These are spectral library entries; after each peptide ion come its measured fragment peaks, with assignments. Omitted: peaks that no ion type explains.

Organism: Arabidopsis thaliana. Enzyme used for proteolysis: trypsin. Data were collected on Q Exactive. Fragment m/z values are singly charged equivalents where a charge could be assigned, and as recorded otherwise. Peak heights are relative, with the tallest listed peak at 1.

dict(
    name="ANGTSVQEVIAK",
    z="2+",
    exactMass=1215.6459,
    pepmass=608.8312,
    mass=np.array([129.102, 147.112, 169.060, 186.087, 243.107, 327.129, 331.233, 430.300, 670.378, 687.399, 786.469, 873.501, 1031.574]),
    h=np.array([0.07, 0.12, 0.17, 0.21, 0.21, 0.10, 0.10, 0.27, 0.15, 0.71, 0.35, 1.00, 0.22]),
    ion=["y1-18", "y1", "b2-17", "b2", "b3", "b4-17", "y3", "y4", "y6-17", "y6", "y7", "y8", "y10"]
)
P(correct): 0.99